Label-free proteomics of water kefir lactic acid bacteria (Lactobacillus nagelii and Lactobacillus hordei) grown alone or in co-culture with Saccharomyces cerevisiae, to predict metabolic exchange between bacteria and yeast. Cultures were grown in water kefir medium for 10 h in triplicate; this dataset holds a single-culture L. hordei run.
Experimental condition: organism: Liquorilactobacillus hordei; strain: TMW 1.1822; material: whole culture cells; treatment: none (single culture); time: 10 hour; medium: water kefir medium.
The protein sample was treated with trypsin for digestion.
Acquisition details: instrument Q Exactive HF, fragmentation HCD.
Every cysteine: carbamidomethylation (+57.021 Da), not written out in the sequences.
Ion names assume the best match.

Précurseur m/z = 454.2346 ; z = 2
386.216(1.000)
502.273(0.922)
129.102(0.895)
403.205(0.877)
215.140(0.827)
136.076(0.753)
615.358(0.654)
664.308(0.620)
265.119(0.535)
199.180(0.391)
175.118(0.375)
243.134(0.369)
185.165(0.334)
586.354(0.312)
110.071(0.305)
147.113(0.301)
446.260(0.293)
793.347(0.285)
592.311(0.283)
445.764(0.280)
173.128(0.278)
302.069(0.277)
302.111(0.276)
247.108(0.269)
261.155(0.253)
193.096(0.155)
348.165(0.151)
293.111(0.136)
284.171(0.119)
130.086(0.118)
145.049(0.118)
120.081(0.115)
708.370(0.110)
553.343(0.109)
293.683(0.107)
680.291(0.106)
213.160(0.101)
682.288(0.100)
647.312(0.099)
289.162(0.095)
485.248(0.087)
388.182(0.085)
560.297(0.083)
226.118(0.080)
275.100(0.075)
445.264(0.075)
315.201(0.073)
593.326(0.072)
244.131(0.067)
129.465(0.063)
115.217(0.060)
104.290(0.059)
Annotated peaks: imm. Y = 136.076, y(1)+ = 175.118, a(2)+ = 265.119, b(2)-H2O+ = 275.100, y(2)+ = 289.162, b(2)+ = 293.111, b(3)-H2O+ = 388.182, y(3)+ = 403.205, y(4)-NH3+ = 485.248, y(4)+ = 502.273, y(5)+ = 615.358
First choice: EYLVNNR
Chance of being right: 0.99
Next best: -
Modifications: none; Molecular formula: C39H62N12O13; Theoretical neutral mass: 906.4559 Da; Backbone bonds with an ion: 5 of 6; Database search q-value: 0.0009; Organism: Liquorilactobacillus hordei; Residues the ladder does not order: E1-Y2